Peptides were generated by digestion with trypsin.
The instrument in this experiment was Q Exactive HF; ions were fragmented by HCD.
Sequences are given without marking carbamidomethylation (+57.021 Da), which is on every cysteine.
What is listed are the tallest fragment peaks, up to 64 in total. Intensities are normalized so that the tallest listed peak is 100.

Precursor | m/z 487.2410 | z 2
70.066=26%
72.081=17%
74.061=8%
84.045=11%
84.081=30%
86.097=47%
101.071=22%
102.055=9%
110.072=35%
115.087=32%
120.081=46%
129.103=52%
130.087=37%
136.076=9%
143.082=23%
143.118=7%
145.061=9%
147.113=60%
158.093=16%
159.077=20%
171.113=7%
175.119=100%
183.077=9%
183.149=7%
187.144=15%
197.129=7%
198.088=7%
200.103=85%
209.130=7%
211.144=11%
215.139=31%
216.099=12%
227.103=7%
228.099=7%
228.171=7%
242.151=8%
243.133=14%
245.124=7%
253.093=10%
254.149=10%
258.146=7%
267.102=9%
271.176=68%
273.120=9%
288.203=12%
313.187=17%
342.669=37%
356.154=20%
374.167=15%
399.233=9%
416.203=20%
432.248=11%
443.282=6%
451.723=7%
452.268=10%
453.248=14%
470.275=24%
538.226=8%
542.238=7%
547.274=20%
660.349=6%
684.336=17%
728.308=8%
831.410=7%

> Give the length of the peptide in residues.
Peptide length = 9 residues.

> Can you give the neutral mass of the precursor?
By the relation M = (m/z − 1.00728) × 2, M is 972.467 Da.

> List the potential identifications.
1) AAFHDEGVK | confident

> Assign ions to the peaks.
V immonium at 72.081 | E-H2O immonium at 84.045 | K-NH3 immonium at 84.081 | E immonium at 102.055 | H immonium at 110.072 | a2 at 115.087 | F immonium at 120.081 | y1-H2O at 129.103 | y1-NH3 at 130.087 | b2 at 143.082 | y1 at 147.113 | y2-H2O at 228.171 | y6(2+) at 342.669 | y7(2+) at 416.203 | y4 at 432.248 | y8(2+) at 451.723 | b5 at 542.238 | y5 at 547.274 | y6 at 684.336 | b7 at 728.308 | y7 at 831.410

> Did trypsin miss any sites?
None present.

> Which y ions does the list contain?
y1, y4, y5, y6, y7 and y8.

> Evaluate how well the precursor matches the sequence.
Compared with the calculated m/z (487.2405), the error amounts to +1.0 ppm.

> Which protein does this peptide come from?
Threonylcarbamoyladenosine tRNA methylthiotransferase (Y92H12BL.1, Q8MXQ7, Caenorhabditis elegans), residues 104 to 112.